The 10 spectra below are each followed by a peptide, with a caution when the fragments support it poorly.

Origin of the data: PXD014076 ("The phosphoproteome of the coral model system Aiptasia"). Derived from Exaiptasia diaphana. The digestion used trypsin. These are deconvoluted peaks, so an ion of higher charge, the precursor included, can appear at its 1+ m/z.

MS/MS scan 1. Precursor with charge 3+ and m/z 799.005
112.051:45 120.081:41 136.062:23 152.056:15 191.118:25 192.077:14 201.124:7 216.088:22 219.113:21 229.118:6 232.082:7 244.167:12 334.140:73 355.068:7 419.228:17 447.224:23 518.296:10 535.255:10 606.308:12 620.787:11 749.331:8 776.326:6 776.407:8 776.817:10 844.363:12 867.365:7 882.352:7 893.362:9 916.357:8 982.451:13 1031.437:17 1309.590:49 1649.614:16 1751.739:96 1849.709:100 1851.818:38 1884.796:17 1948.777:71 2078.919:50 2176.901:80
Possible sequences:
#1 FADLVSLSREDSEDS(ph)EGSM(ox)PK, probability 0.50
#2 FADLVSLSREDS(ph)EDSEGSM(ox)PK, probability 0.25
#3 FADLVSLS(ph)REDSEDSEGSM(ox)PK, probability 0.10
The site of the modification is ambiguous.
Marked peaks under the best match:
ion	m/z
imm F	120.081
a2	191.118
internal SL	201.124
b2	219.113
internal DL	229.118
y2	244.167
b3	334.140
a4	419.228
b4	447.224
y5	535.255
y14-H3PO4^2	776.326
y16-H2O^2	916.357
y18-H3PO4^2	982.451
y18^2	1031.437
y14	1649.614
y16-H3PO4	1751.739
y16	1849.709
y17-CH4SO	1884.796
y17	1948.777
y19-H3PO4	2078.919
y19	2176.901

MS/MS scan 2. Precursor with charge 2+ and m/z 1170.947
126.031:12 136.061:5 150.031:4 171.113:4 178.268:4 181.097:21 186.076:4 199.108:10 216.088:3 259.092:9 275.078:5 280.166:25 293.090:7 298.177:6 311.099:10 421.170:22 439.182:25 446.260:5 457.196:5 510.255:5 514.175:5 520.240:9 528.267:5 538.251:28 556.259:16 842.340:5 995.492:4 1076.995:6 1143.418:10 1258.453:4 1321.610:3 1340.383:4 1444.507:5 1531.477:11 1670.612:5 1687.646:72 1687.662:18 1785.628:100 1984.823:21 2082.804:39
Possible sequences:
#1 EEPTVPEDADDGEDS(ph)NDGIEK, probability 0.90
Molecular formula: C90H138N23O48P
Share of listed intensity explained: 64%
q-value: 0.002
Residues whose order the peaks leave open: P3-T4, P6-D8, A9-D10, G12-D14, S15-D17, G18-K21
Marked peaks:
ion	m/z
internal GI	171.113
internal PT-H2O	181.097
internal PT	199.108
b2	259.092
internal PTV-H2O	280.166
internal PTV	298.177
b4-H2O	439.182
y4	446.260
b4	457.196
a5	528.267
b5-H2O	538.251
b5	556.259
y7	842.340
y10	1143.418
y11	1258.453
y13	1444.507
y16-H3PO4	1687.662
y16	1785.628
y19-H3PO4	1984.823
y19	2082.804

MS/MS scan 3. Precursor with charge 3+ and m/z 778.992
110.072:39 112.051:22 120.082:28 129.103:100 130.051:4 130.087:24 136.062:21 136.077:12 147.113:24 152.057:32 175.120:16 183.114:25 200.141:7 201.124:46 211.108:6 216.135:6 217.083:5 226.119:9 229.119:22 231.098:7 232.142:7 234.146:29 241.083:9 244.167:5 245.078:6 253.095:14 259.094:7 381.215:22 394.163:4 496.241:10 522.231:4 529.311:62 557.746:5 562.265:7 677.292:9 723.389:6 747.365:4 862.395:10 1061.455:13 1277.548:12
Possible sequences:
#1 KAVTEYAVS(ph)S(ph)DEGDGHPTVGR, probability 0.30
#2 KAVTEY(ph)AVS(ph)SDEGDGHPTVGR, probability 0.15
#3 KAVTEY(ph)AVSS(ph)DEGDGHPTVGR, probability 0.15
#4 KAVT(ph)EYAVS(ph)SDEGDGHPTVGR, probability 0.10
The site of the modification is ambiguous.
Marked peaks under the best match:
ion	m/z
imm H	110.072
imm Y	136.077
y1	175.120
b2-NH3	183.114
b2	200.141
y2	232.142
internal TEY	394.163
y5	529.311
y7	723.389

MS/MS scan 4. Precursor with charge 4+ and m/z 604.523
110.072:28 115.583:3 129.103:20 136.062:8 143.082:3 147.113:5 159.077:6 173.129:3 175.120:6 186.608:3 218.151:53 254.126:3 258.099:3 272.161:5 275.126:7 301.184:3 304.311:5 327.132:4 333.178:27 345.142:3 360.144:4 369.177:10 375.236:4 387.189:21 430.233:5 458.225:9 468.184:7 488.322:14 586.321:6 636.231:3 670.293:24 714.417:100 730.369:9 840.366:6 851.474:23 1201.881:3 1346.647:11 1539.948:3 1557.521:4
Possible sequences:
#1 NRS(ph)QSDTSLNEDHHPEIISR, probability 0.45
#2 NRSQS(ph)DTSLNEDHHPEIISR, probability 0.40
The site of the modification is ambiguous.
Marked peaks under the best match:
ion	m/z
imm H	110.072
y1	175.120
b2-NH3	254.126
internal HH	275.126
y3	375.236
y4	488.322
b6-H3PO4	670.293
y6	714.417
y12^2	730.369
y7	851.474
y11	1346.647

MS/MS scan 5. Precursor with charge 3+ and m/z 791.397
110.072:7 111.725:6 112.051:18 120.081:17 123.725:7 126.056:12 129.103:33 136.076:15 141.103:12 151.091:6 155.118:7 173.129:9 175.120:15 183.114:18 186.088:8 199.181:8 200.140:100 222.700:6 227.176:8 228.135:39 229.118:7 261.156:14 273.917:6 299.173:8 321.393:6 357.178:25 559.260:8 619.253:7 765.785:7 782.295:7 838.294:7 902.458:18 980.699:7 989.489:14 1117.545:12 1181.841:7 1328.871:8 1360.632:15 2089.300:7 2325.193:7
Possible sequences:
#1 NLEMANLLLDQGASPDSVDKNK, probability 0.90
Molecular formula: C99H166N28O37S
Share of listed intensity explained: 58%
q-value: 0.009
Residues whose order the peaks leave open: N1-L2, M4-A5, N6-L9, D10-Q11, G12-A13, P15-K20, N21-K22
Marked peaks:
ion	m/z
y1-H2O	129.103
internal AN	186.088
internal LL-CO	199.181
a2	200.140
internal LL	227.176
b2	228.135
internal LD	229.118
y2	261.156
internal ANL	299.173
b3	357.178
b5	559.260
y8	902.458
y9	989.489
y11	1117.545
y13	1360.632

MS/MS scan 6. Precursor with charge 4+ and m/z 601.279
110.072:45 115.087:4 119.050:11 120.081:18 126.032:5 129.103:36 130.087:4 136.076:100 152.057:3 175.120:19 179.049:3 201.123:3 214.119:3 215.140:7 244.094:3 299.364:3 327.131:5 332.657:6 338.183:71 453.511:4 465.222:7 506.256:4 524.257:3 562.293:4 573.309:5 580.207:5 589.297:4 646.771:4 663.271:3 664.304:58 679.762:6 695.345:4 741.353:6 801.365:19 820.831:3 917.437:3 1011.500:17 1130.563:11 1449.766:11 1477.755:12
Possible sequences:
#1 YGS(ph)TERLDGGFKPIHPNDYR, probability 0.60
#2 YGST(ph)ERLDGGFKPIHPNDYR, probability 0.25
#3 Y(ph)GSTERLDGGFKPIHPNDYR, probability 0.05
The site of the modification is ambiguous.
Marked peaks under the best match:
ion	m/z
imm H	110.072
imm F	120.081
imm Y	136.076
y1	175.120
internal PND	327.131
y5^2	332.657
y2	338.183
y8^2	506.256
y5	664.304
y6	801.365
y8	1011.500

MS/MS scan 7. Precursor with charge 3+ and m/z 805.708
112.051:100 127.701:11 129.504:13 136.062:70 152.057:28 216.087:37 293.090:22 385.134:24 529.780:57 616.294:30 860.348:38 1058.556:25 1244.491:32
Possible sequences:
#1 DRDPNDFPDGDIPFVVPEQDK, probability 0.60
Marked peaks:
ion	m/z
internal PDGD	385.134
y9^2	529.780
y5	616.294
b7	860.348
y9	1058.556
b11	1244.491

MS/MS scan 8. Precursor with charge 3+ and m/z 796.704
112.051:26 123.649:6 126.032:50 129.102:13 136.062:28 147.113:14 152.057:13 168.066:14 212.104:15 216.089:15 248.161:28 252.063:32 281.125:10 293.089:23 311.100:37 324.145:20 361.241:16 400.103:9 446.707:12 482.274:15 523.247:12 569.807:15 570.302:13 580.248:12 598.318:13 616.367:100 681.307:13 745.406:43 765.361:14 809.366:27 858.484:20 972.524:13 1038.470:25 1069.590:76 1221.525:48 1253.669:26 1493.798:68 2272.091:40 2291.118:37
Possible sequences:
#1 HWQAGTQTQGGS(ph)PNIEPSAITK, probability 0.98
Molecular formula: C99H155N30O37P
Share of listed intensity explained: 52%
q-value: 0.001
Residues whose order the peaks leave open: H1-W2, Q3-A4, G5-T6, T8-Q9, G10-S12, P17-A19
Marked peaks:
ion	m/z
y1-H2O	129.102
y1	147.113
internal PN	212.104
y2	248.161
b2	324.145
y3	361.241
b8-H2O^2	446.707
b4	523.247
y11-H3PO4^2	569.807
y12-H3PO4^2	598.318
y6	616.367
b6	681.307
y7	745.406
b7	809.366
y8	858.484
y9	972.524
b9	1038.470
y10	1069.590
b12-H3PO4	1221.525

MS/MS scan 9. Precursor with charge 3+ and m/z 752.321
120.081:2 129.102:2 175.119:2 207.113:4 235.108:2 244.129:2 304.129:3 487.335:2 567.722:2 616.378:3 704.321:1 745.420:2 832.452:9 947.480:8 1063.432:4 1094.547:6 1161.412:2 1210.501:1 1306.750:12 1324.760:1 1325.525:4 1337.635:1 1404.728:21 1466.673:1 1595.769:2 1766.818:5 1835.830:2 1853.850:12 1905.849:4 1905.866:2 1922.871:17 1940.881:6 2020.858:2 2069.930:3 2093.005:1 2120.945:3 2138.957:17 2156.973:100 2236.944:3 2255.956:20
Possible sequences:
#1 SFS(ph)SGDKENEFDSEEALKR, probability 0.70
#2 SFSS(ph)GDKENEFDSEEALKR, probability 0.15
#3 S(ph)FSSGDKENEFDSEEALKR, probability 0.10
The site of the modification is ambiguous.
Marked peaks under the best match:
ion	m/z
imm F	120.081
y1	175.119
a2	207.113
b2	235.108
b3-H3PO4	304.129
y4	487.335
y5	616.378
y6	745.420
y7	832.452
y8	947.480
b10-H3PO4	1063.432
y9	1094.547
b10	1161.412
b11-H3PO4	1210.501
b12-H3PO4	1325.525
y11	1337.635
y12	1466.673
y15	1766.818
y16-H2O	1835.830
y16	1853.850
y17-H3PO4	1922.871
y17	2020.858
y18-H3PO4	2069.930

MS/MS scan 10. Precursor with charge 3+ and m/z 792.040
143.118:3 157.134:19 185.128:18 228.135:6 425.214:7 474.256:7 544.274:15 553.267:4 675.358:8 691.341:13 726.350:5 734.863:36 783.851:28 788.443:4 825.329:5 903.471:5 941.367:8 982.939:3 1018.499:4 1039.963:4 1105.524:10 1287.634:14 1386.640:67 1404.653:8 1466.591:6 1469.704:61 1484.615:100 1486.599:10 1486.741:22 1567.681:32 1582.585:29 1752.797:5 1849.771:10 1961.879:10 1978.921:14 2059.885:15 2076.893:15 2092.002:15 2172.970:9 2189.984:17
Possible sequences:
#1 ALLNLSLHQNTNNGQDS(ph)PTEK, probability 0.90
Molecular formula: C95H157N30O39P
Share of listed intensity explained: 22%
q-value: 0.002
Residues whose order the peaks leave open: A1-L2, N4-L5, S6-L7, H8-N13, G14-S17, P18-K21
Marked peaks:
ion	m/z
a2	157.134
b2	185.128
y4	474.256
y14^2	825.329
y8	941.367
y16	1849.771
y18-H3PO4	1978.921
y18-NH3	2059.885
y18	2076.893
y19-H3PO4	2092.002
y19-NH3	2172.970
y19	2189.984